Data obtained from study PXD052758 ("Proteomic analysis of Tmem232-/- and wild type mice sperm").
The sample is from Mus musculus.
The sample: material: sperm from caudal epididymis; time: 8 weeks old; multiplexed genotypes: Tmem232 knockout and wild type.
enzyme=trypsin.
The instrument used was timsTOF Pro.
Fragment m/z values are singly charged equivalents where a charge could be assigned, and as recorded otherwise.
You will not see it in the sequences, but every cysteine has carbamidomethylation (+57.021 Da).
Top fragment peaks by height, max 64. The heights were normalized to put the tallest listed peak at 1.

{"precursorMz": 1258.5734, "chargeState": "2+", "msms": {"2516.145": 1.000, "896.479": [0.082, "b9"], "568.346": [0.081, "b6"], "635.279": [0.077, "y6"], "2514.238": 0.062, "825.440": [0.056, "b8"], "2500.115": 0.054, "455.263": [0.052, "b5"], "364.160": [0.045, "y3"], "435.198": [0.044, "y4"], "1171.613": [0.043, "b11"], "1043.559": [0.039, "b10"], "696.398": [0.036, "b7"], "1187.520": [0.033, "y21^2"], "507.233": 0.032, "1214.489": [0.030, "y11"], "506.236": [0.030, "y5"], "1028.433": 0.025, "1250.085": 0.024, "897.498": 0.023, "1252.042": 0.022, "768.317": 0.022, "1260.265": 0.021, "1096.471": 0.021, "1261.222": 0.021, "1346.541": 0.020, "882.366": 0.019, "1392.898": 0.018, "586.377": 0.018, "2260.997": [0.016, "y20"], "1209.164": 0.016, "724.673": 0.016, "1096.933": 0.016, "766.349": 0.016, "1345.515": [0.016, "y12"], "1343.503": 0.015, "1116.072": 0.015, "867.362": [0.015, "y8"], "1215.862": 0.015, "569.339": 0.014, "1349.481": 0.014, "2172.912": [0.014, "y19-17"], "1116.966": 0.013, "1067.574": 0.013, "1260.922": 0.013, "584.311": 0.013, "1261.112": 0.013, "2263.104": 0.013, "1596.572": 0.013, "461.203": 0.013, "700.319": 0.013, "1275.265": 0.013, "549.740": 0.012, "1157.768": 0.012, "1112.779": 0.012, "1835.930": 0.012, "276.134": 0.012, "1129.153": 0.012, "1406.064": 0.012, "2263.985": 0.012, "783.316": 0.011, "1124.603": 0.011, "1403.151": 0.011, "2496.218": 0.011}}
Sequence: AALAQLQEAFQMTDMTMEAACGK
Confidence: 99%
Competing matches: none
PTMs: only the fixed ones
Molecular formula: C104H170N28O36S4
Theoretical neutral mass: 2515.1215 Da
Precursor error: +4.3 ppm
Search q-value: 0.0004
Protein's organism: Mus musculus
Measured neutral mass: 2515.132 Da
Stretches of unproven order: A4-Q5, T13-M15, T16-M17, C21-K23